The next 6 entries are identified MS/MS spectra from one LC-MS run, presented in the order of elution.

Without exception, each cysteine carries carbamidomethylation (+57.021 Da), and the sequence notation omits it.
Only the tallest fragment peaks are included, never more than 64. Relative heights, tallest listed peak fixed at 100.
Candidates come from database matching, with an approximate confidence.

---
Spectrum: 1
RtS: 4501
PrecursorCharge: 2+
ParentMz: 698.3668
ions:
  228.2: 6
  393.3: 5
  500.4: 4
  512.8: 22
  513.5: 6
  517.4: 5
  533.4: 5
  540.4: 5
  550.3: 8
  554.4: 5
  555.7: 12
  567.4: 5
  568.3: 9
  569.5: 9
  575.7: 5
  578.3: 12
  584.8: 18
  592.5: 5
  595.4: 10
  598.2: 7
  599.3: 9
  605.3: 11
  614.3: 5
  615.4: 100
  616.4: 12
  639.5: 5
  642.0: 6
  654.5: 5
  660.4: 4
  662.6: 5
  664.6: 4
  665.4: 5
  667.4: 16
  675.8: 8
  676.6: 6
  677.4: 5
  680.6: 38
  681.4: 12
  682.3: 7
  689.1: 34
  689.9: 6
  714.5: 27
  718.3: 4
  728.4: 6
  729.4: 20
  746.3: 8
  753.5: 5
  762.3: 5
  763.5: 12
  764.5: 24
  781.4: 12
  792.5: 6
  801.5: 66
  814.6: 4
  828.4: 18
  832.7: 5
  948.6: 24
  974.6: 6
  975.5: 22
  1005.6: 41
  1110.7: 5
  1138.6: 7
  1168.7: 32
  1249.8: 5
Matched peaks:
- y6, 615.4
- y7, 714.5
- y8, 801.5
- y9, 948.6
- y10, 1005.6
- y11, 1168.7
- y11++, 584.8
- y12++, 642.0
- b5, 595.4
- b7, 781.4
- b12, 1249.8
- y5-H2O, 500.4
- b5-NH3, 578.3
- b6-NH3, 665.4
- b7-H2O, 763.5
- b9-H2O, 974.6
- b9-NH3, 975.5
- a5, 567.4
- a7, 753.5
- parent-H2O++, 689.1
- y6 isotope, 616.4
Match: LNYGFSVPNSAVK - very strong, 99%
Modified residues: none
Monoisotopic mass: 1394.7194 Da
Explained intensity: 55%
Protein: Clumping factor A (clfA, Q53653)

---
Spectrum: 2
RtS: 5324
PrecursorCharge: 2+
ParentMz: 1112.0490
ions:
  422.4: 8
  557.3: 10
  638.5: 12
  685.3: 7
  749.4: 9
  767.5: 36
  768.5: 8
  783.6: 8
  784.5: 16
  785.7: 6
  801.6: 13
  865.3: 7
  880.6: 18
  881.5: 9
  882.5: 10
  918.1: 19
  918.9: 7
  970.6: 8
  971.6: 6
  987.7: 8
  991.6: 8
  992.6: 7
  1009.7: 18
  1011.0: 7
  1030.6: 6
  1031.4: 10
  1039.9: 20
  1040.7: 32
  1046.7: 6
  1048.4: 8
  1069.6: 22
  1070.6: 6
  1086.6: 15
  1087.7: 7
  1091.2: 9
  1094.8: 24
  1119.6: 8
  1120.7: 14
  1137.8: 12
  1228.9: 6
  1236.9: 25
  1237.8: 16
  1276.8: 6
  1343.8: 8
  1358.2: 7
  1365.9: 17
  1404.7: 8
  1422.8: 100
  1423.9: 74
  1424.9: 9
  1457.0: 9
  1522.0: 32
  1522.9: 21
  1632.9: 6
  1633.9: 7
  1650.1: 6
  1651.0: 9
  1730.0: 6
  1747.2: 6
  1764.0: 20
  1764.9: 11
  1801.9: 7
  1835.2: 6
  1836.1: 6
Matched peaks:
- y3, 422.4
- y5, 638.5
- y6, 767.5
- y7, 880.6
- y8, 1009.7
- y9, 1137.8
- y10, 1236.9
- y11, 1365.9
- y12, 1422.8
- y13, 1522.0
- y14, 1650.1
- y15, 1764.0
- y15++, 882.5
- y16, 1835.2
- y16++, 918.1
- b8, 801.6
- b10, 987.7
- b11, 1086.6
- b13, 1343.8
- b14, 1457.0
- b17, 1801.9
- y6-H2O, 749.4
- y9-NH3, 1120.7
- y12-H2O, 1404.7
- y14-NH3, 1632.9
- y18-H2O++, 1031.4
- b6-NH3, 557.3
- b7-NH3, 685.3
- b8-H2O, 783.6
- b8-NH3, 784.5
- b10-NH3, 970.6
- b11-NH3, 1069.6
- y6 isotope, 768.5
- b8-NH3 isotope, 785.7
- y7 isotope, 881.5
- b10-NH3 isotope, 971.6
- b11-NH3 isotope, 1070.6
- b11 isotope, 1087.7
- y10 isotope, 1237.8
- y12 isotope, 1423.9
- y13 isotope, 1522.9
- y14-NH3 isotope, 1633.9
- y15 isotope, 1764.9
- y16 isotope, 1836.1
Match: SGPFANQVGEVQEIETDKFK - very strong, 99%
Modified residues: none
Monoisotopic mass: 2222.0855 Da
Explained intensity: 78%
Protein: Transcription termination/antitermination protein NusG (nusG, P0C1S3)

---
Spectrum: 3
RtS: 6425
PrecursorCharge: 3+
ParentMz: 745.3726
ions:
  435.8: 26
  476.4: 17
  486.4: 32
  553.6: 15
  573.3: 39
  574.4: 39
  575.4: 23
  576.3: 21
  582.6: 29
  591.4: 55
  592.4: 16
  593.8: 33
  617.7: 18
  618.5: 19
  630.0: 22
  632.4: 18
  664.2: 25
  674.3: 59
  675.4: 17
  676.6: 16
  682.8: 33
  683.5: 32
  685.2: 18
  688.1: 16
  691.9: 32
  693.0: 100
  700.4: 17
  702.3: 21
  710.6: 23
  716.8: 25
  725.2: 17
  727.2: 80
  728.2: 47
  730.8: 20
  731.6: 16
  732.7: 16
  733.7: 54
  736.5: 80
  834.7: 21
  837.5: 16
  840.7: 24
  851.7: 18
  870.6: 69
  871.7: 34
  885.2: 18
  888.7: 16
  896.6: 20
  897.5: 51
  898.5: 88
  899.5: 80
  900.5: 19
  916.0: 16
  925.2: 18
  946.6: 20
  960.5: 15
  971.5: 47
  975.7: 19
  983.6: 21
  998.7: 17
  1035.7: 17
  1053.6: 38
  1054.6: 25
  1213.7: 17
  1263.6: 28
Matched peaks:
- y6, 674.3
- y8, 870.6
- y8++, 435.8
- y9, 971.5
- y9++, 486.4
- y11++, 591.4
- b7, 736.5
- b10, 1053.6
- b12, 1263.6
- b12++, 632.4
- b13++, 682.8
- b16++, 837.5
- y6 isotope, 675.4
- y8 isotope, 871.7
- b10 isotope, 1054.6
Match: LGYDTGESETPITPVIIGDEK - strong, 90%
Modified residues: none
Monoisotopic mass: 2233.1002 Da
Explained intensity: 29%
Protein: Putative pyridoxal phosphate-dependent acyltransferase (SAV0550, P60121)

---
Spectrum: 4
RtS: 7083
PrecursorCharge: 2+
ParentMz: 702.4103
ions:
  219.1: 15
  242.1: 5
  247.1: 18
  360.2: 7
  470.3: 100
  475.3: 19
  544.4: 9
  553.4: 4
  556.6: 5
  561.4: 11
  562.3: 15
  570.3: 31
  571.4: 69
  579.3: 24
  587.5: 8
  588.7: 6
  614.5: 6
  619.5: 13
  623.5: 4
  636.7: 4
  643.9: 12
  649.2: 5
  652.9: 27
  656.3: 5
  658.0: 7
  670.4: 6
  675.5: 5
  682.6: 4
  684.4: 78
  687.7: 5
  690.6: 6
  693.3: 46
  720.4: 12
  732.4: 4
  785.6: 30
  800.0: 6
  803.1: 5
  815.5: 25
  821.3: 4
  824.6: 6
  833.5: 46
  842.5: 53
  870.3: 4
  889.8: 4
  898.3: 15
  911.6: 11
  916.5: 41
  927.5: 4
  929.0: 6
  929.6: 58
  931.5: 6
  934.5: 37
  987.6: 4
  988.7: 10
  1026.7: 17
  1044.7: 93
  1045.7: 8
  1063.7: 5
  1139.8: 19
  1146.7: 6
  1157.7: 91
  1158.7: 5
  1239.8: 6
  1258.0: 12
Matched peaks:
- y4, 470.3
- y5, 571.4
- y6, 684.4
- y7, 785.6
- y8, 842.5
- y9, 929.6
- y10, 1044.7
- y11, 1157.7
- y11++, 579.3
- y12++, 652.9
- b2, 247.1
- b3, 360.2
- b4, 475.3
- b5, 562.3
- b6, 619.5
- b7, 720.4
- b8, 833.5
- b9, 934.5
- y5-H2O, 553.4
- y8-H2O, 824.6
- y9-H2O, 911.6
- y11-H2O, 1139.8
- y12-H2O++, 643.9
- b5-H2O, 544.4
- b8-H2O, 815.5
- b9-H2O, 916.5
- b12-H2O, 1239.8
- a2, 219.1
- parent-H2O++, 693.3
- y10 isotope, 1045.7
- y11 isotope, 1158.7
Match: VFLDSGTLTPLLK - very strong, 99%
Modified residues: none
Monoisotopic mass: 1402.8072 Da
Explained intensity: 81%
Protein: HTH-type transcriptional regulator SarZ (sarZ, Q99RP3)

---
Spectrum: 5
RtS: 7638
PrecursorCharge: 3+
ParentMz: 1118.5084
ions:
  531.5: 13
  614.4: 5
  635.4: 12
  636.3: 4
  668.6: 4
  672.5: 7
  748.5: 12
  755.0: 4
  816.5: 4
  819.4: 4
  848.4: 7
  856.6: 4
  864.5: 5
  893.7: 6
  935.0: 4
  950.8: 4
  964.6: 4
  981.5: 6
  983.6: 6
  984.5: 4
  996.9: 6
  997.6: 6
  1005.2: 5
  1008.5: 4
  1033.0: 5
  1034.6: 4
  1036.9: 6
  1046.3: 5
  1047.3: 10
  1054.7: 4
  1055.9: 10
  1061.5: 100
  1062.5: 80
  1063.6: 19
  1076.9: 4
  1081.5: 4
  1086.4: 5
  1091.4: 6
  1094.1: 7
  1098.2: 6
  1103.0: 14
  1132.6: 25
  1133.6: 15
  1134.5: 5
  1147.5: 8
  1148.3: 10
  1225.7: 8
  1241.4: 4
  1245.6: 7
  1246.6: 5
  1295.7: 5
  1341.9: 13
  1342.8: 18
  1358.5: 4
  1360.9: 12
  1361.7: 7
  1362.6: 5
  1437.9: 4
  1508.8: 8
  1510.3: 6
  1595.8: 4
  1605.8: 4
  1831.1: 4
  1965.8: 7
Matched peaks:
- y5, 635.4
- y6, 748.5
- y8, 964.6
- y9, 1061.5
- y9++, 531.5
- y10, 1132.6
- y15++, 864.5
- y24++, 1341.9
- b6, 672.5
- b9, 983.6
- b11, 1225.7
- b18++, 997.6
- b28++, 1510.3
- y12-H2O, 1342.8
- y19-H2O++, 1055.9
- b20-H2O++ or b20-NH3++, 1103.0
- y5 isotope, 636.3
- b9 isotope, 984.5
- y9 isotope, 1062.5
- y10 isotope, 1133.6
Match: LDEKGEPTLELNDDGGYFDLAPTDLGENCR - strong, 90%
Modified residues: only the fixed ones
Monoisotopic mass: 3352.5041 Da
Explained intensity: 59%

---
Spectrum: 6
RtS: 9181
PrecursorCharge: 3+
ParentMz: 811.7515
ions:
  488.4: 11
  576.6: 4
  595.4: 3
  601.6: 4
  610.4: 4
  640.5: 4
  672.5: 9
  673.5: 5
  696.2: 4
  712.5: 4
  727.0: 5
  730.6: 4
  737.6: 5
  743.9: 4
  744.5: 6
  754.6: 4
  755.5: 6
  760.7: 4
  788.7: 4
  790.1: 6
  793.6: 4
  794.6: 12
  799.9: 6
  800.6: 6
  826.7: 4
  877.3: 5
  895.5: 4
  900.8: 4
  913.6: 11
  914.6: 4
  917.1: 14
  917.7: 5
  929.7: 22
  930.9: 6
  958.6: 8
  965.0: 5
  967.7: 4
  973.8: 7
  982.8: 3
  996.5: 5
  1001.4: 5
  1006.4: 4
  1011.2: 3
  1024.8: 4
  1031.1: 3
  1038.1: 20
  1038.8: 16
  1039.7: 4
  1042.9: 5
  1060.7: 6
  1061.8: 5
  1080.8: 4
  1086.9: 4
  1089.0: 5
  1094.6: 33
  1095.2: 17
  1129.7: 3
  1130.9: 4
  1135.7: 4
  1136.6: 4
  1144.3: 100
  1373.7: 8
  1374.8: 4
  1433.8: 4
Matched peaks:
- y4, 488.4
- y5, 601.6
- y6, 672.5
- y7, 800.6
- y8, 929.7
- y10, 1129.7
- b7, 755.5
- b9, 913.6
- b10, 1060.7
- b11++, 595.4
- b17++, 917.1
- b19++, 1038.1
- b20++, 1094.6
- b21++, 1144.3
- y9-H2O, 1024.8
- b7-H2O, 737.6
- y6 isotope, 673.5
- b9 isotope, 914.6
- b10 isotope, 1061.8
Match: IAVNDELSAFEDSIEQAIELVK - strong, 90%
Modified residues: none
Monoisotopic mass: 2432.2323 Da
Explained intensity: 54%
Protein: Ribosomal RNA small subunit methyltransferase H (rsmH, A6QG79)

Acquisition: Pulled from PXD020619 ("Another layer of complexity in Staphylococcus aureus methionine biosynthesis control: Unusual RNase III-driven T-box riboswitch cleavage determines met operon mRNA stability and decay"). The sample was obtained from Staphylococcus aureus subsp. aureus str. Newman. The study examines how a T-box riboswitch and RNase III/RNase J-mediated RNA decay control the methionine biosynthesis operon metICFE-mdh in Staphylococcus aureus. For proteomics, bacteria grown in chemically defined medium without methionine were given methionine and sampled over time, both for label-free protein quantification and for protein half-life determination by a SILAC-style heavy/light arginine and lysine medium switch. For digestion, trypsin was used. Method used for fragmentation: CID. Fragment m/z values are accurate only to about 0.5.